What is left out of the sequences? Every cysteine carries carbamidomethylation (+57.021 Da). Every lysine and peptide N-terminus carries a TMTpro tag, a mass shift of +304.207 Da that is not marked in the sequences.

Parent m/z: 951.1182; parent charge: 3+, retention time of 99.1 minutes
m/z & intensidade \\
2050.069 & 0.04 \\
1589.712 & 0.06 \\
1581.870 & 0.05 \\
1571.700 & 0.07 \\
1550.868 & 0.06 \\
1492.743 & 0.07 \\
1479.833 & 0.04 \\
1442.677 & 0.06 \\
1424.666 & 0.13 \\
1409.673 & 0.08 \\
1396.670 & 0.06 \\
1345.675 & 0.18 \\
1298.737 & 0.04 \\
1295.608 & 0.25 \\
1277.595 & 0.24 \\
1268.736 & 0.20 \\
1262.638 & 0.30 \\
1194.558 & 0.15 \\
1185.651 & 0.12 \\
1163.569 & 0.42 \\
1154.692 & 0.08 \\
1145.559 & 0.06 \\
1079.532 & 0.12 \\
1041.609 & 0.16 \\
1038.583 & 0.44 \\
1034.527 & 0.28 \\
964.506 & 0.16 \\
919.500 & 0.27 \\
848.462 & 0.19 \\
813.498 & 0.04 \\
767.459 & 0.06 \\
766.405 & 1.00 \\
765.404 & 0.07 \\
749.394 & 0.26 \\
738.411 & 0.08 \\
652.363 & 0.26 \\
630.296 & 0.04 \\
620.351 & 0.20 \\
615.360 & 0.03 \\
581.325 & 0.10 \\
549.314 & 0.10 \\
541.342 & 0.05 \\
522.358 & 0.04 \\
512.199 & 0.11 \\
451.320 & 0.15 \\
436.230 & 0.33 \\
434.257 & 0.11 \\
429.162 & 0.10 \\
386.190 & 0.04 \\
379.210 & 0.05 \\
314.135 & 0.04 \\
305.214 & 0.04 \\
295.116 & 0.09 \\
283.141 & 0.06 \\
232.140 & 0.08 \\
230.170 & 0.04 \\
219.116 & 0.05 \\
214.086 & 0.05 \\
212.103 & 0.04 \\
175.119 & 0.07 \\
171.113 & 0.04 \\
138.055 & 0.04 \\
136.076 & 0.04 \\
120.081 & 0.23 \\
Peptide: EFANPTDDTFM[Oxidation]VEDAVEAIGFGR (0.99)
Modified residues: oxidation on M11 | Molecular formula: C119[13C]7H188N28[15N]2O43S | Precursor mass error: -0.5 ppm | Explained intensity: 74% | Bonds covered: 21 of 22 | Protein's organism: Rattus norvegicus
Fragment ions: 120.08 is immonium F, 171.11 is int AV, 175.12 is y1, 212.10 is int NP, 232.14 is y2, 283.14 is int ANP, 305.21 is intact tag, 314.14 is int PTD, 379.21 is y3, 429.16 is int PTDD, 434.26 is b1, 436.23 is y4, 549.31 is y5, 581.33 is b2, 620.35 is y6, 652.36 is b3, 738.41 is a4, 749.39 is y7, 766.41 is b4, 848.46 is y8, 919.50 is y9, 964.51 is b6, 1034.53 is y10, 1079.53 is b7, 1145.56 is y11-H2O, 1163.57 is y11, 1194.56 is b8, 1262.64 is y12, 1277.60 is b9-H2O, 1295.61 is b9, 1345.68 is y13-CH4SO, 1409.67 is y13, 1424.67 is b10-H2O, 1442.68 is b10, 1492.74 is y14-CH4SO, 1571.70 is b11-H2O, 1589.71 is b11

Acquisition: The sample analysed here came from Rattus norvegicus. The sample: material: hippocampus; time: young adult (8 weeks old at start); tmt mix: ethanol gavage and water gavage rats; fraction: 15. The proteins underwent trypsin digestion. The spectra were recorded on Q Exactive HF.